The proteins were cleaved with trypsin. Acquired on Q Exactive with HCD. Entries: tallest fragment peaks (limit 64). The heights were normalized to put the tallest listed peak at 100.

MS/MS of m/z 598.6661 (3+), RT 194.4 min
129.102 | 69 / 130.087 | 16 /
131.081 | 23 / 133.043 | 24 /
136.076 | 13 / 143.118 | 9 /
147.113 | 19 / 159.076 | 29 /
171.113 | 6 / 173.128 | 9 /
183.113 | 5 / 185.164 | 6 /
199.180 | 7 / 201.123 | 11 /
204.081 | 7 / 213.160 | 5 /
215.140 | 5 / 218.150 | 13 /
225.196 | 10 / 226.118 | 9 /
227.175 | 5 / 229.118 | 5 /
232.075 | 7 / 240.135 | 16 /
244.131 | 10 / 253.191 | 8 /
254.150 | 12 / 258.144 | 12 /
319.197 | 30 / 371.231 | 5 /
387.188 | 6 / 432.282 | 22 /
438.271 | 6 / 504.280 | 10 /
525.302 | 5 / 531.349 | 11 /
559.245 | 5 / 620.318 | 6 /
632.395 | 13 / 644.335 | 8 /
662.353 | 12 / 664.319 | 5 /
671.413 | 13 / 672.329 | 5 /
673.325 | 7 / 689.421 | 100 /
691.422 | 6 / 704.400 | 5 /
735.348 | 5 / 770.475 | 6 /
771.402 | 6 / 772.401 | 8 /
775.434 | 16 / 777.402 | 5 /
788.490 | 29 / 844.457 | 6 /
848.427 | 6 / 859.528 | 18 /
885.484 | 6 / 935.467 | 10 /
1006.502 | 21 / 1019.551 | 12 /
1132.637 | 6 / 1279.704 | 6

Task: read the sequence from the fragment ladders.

The precursor at m/z 598.6661 with charge 3+ has a neutral mass of 1792.976 Da.

y fragments, read from the C-terminus, starting with one water and one proton (19.018):
y1 147.113: +128.095 = K
y2 218.150: +71.037 = A
y3 319.197: +101.047 = T
y4 432.282: +113.085 = L/I
y5 531.349: +99.067 = V
y6 632.395: +101.046 = T
y7 689.421: +57.026 = G
y8 788.490: +99.069 = V
y9 859.528: +71.038 = A
y10 1019.551: +160.023 = C(+57.02)
y11 1132.637: +113.086 = L/I
y12 1279.704: +147.067 = F
Whole peptide (MH+) minus the last y ion: 514.28 = an unresolved gap

The b series goes from the N-terminus, and its starting value is a proton (1.007):
b2 159.076: +158.069 = a gap, perhaps A + S, or G + T
b4 387.188: +228.112 = a gap, perhaps D + L/I, or E + V, or M + P
b6 662.353: +275.165 = a gap, perhaps F + K
b7 775.434: +113.081 = L/I
b8 935.467: +160.033 = C(+57.02)
b9 1006.502: +71.035 = A

The complement of y 1279.704 lies 128.10 from b 387.188: K

These steps get as far as <gap 158.069><gap 228.112>KFLC(cam)AVGTVLTAK, leaving the gaps open. Leu and Ile weigh the same, so both are written L.

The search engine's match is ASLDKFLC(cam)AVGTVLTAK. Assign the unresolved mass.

The gap of 158.069 is AS, calculated 158.069.
The gap of 228.112 is LD, calculated 228.111.
Total: 1792.976 Da calculated, 1792.976 Da from the precursor.

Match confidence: confident
Peaks accounted for: 689.42 (y7+), 129.10 (y1-H2O+), 319.20 (y3+), 159.08 (b2+), 788.49 (y8+), 133.04 (imm. C(cam)), 131.08 (a2+), 432.28 (y4+), 1006.50 (b9+), 147.11 (y1+), 859.53 (y9+), 130.09 (y1-NH3+), 775.43 (b7+), 218.15 (y2+), 671.41 (y7-H2O+), 632.40 (y6+), 662.35 (b6+), 258.14 (b5++), 1019.55 (y10+), 254.15 (b3-H2O+), 531.35 (y5+), 201.12 (y2-NH3+), 935.47 (b8+), 504.28 (int(LDKF)), 244.13 (int(DK)), 143.12 (int(AV-CO)), 644.34 (b6-H2O+), 232.08 (int(C(cam)A)), 204.08 (int(C(cam)A-CO)), 185.16 (int(VL-CO)), 171.11 (int(AV)), 1132.64 (y11+), 387.19 (b4+), 770.48 (y8-H2O+), 1279.70 (y12+), 704.40 (y13++), 229.12 (int(LD)), 371.23 (int(GTVL)), 213.16 (int(VL)), 215.14 (int(LT))